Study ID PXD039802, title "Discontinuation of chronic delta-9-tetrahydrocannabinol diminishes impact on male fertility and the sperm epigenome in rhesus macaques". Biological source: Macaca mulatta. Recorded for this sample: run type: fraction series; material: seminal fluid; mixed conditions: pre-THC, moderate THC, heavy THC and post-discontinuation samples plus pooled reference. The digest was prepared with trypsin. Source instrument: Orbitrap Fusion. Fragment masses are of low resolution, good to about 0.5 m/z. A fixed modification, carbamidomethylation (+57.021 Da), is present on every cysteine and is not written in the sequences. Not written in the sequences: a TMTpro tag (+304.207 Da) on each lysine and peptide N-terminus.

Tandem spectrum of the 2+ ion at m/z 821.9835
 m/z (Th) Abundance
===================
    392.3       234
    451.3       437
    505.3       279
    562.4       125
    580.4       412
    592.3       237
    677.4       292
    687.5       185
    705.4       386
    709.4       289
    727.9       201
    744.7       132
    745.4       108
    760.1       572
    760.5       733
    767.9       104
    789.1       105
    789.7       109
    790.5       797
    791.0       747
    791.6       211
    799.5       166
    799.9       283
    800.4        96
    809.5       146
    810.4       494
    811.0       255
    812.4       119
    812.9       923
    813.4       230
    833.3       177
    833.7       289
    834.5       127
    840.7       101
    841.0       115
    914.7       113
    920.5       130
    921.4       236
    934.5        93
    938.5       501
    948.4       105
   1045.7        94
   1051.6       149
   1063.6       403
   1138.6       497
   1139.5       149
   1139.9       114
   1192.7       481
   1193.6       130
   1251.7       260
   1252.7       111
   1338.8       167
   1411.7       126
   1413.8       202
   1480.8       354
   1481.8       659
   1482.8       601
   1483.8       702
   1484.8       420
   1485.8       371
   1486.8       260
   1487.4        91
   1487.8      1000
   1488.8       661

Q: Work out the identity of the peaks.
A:
m/z 392.3: b1
m/z 451.3: y1
m/z 505.3: b2
m/z 562.4: y2-H2O
m/z 580.4: y2
m/z 592.3: b3
m/z 677.4: a4
m/z 687.5: b4-H2O
m/z 705.4: b4
m/z 709.4: y3
m/z 810.4: y4
m/z 812.9: parent-H2O++
m/z 920.5: y5-H2O
m/z 921.4: y5-NH3
m/z 934.5: b6
m/z 938.5: y5
m/z 1045.7: b7-H2O
m/z 1051.6: y6
m/z 1063.6: b7
m/z 1138.6: y7
m/z 1139.5: y7 isotope
m/z 1192.7: b8
m/z 1193.6: b8 isotope
m/z 1251.7: y8
m/z 1252.7: y8 isotope

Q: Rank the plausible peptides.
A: SISIQTEEK 0.99

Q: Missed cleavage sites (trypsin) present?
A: No site was missed.

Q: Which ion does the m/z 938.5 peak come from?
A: m/z 938.5 represents y5, namely the last 5 residues (QTEEK), charge 1+.